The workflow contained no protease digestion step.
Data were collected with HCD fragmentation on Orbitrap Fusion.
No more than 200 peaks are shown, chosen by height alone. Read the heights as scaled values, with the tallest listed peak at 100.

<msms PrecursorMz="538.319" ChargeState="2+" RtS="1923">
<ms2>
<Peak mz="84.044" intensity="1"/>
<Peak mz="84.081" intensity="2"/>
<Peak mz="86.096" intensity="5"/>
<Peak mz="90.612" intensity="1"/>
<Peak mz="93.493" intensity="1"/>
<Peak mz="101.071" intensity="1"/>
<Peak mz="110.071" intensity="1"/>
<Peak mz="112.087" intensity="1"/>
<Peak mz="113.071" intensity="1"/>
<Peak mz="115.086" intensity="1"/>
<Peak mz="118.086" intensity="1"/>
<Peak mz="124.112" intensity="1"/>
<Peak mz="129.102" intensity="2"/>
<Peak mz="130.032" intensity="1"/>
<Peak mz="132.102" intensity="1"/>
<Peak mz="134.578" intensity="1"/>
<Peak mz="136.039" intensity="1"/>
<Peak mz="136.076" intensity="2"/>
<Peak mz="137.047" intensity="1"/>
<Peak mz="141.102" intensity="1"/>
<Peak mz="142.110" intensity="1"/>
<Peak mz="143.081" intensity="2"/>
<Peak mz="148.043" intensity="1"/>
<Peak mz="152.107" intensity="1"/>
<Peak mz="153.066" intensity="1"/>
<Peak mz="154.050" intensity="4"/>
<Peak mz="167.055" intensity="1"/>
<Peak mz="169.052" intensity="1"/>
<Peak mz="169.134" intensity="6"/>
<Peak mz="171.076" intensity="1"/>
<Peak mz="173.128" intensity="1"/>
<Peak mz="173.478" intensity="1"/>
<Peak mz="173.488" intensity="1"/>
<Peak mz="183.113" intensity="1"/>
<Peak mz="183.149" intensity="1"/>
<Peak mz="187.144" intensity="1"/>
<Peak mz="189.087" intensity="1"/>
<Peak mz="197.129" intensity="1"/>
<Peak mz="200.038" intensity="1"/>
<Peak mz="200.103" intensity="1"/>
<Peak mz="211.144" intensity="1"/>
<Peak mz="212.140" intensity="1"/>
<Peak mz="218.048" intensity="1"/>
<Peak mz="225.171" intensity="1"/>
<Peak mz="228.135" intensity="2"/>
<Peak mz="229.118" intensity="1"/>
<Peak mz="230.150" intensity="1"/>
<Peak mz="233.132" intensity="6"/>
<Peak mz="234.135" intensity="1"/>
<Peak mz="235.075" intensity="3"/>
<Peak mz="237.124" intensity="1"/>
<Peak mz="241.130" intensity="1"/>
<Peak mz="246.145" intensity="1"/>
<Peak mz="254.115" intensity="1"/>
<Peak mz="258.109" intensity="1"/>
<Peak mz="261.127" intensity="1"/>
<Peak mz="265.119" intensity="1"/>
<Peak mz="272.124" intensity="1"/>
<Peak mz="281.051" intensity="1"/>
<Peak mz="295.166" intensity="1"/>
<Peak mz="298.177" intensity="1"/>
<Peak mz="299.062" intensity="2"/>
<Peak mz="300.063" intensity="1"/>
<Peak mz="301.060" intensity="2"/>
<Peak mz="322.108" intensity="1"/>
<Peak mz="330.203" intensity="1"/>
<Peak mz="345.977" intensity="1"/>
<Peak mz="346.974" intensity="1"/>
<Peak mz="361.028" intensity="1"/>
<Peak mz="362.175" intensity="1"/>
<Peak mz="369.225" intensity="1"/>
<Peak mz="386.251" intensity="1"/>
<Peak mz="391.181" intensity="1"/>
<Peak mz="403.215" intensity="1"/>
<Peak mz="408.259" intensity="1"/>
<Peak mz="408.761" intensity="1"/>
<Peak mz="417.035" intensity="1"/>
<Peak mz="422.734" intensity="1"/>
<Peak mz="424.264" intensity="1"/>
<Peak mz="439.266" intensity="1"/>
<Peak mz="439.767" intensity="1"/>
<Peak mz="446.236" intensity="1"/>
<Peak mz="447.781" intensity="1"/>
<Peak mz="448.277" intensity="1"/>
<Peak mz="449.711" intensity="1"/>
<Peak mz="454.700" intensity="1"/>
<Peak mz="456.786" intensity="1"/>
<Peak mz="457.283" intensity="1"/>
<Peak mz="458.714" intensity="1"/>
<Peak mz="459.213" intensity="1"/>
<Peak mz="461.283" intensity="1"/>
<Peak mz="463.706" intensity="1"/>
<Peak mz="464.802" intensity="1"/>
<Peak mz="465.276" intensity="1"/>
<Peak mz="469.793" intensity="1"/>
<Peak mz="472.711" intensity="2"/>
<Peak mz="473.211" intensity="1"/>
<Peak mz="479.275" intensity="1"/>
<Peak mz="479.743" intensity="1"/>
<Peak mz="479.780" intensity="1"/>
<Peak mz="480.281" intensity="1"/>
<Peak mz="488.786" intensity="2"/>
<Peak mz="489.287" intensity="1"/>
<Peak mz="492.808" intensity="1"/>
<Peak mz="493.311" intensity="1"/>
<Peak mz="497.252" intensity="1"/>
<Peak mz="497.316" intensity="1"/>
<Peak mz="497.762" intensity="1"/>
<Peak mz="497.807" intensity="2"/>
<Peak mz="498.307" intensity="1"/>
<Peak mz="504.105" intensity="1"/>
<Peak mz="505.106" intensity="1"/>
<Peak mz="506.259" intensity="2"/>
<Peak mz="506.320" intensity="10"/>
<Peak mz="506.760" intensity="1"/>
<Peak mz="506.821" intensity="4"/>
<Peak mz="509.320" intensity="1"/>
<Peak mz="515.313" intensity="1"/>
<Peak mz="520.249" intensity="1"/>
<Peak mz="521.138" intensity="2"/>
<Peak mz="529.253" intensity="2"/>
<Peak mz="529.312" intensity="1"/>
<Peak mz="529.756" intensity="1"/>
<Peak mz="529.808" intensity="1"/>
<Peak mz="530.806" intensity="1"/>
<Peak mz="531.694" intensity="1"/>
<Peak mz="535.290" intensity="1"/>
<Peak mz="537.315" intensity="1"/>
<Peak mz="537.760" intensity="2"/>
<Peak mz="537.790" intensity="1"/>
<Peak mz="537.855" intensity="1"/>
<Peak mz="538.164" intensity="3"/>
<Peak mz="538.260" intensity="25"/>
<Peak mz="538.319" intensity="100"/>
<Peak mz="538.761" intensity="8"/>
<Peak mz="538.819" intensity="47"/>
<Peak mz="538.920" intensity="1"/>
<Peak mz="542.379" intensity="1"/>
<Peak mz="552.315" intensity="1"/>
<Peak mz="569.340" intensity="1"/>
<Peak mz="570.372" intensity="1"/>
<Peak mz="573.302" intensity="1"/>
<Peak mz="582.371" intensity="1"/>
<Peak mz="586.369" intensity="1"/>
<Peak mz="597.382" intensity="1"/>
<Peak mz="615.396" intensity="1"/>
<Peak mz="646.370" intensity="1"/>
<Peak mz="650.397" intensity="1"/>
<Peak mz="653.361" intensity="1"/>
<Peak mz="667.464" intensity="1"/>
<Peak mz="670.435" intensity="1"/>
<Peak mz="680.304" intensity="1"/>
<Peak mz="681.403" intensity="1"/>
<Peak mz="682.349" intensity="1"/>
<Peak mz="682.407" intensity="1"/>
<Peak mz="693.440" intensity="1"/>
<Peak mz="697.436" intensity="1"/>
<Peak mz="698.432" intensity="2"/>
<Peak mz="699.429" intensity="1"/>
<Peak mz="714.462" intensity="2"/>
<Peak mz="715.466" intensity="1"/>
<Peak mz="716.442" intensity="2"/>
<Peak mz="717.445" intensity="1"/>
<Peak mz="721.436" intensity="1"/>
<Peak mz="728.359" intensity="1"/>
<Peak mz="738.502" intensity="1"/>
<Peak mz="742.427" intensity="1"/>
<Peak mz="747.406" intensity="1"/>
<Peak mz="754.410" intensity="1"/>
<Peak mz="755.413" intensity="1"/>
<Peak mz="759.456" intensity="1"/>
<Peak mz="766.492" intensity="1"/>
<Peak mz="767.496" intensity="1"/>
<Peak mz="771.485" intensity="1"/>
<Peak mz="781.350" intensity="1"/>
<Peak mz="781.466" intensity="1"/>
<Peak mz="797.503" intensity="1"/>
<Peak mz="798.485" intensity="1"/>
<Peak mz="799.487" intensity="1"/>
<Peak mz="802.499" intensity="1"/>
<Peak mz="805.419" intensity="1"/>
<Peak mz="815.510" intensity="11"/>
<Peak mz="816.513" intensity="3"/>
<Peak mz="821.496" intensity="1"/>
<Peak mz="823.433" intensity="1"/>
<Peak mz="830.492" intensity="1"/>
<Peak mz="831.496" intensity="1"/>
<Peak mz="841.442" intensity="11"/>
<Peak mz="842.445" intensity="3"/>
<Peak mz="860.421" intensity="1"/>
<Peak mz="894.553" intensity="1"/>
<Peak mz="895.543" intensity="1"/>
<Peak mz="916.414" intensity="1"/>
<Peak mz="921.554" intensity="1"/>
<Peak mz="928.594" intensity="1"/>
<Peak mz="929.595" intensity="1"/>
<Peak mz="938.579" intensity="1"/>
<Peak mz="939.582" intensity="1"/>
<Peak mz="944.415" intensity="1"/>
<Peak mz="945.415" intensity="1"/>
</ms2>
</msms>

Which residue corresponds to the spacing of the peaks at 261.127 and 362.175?
It works out to 101.048, which fits threonine (T) (residue mass 101.048).

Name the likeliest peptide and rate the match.
M[+15.9949]ITKRLAQV
Estimated probability: 0.99

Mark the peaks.
y1+ (118.09); y2+ (246.15); y5+ (586.37); y6+ (714.46); y7+ (815.51); y7++ (408.26); y8+ (928.59); y8++ (464.80); b2+ (261.13); b3+ (362.18); b5+ (646.37); b6+ (759.46); b7+ (830.49); b8++ (479.78); y2-H2O+ (228.14); y2-NH3+ (229.12); y5-NH3+ (569.34); y6-NH3+ (697.44); y7-H2O+ (797.50); y7-NH3+ (798.49); b2-CH4SO+ (197.13); b3-CH4SO+ (298.18); b4-NH3++ (237.12); b5-CH4SO+ (582.37); b6-NH3+ (742.43); b7-CH4SO+ (766.49); b8-CH4SO+ (894.55); a2+ (233.13); a7+ (802.50); p-CH4SO++ (506.32); p-H2O++ (529.31); p-NH3++ (529.81); p++ (538.32); internal TKR (386.25); imm Q-NH3 (84.04); imm K-NH3 (84.08); imm L/I (86.10); imm Q (101.07); imm R-NH3 (112.09); a2+ iso1 (234.14); y7++ iso1 (408.76); b8++ iso1 (480.28); p-CH4SO++ iso1 (506.82); p++ iso1 (538.82); y6+ iso1 (715.47); b7-CH4SO+ iso1 (767.50); y7-NH3+ iso1 (799.49); y7+ iso1 (816.51); b7+ iso1 (831.50); y8+ iso1 (929.60)
Apparently also in the isolation window: SM[+15.9949]STTRTYI, 2+, precursor 538.26. Ions: y1+ (132.10); b2+ (235.08); y2+ (295.17); b3+ (322.11); y4+ (552.32); y5+ (653.36); b6+ (680.30); y6+ (754.41); b7+ (781.35); y7+ (841.44); b8+ (944.42)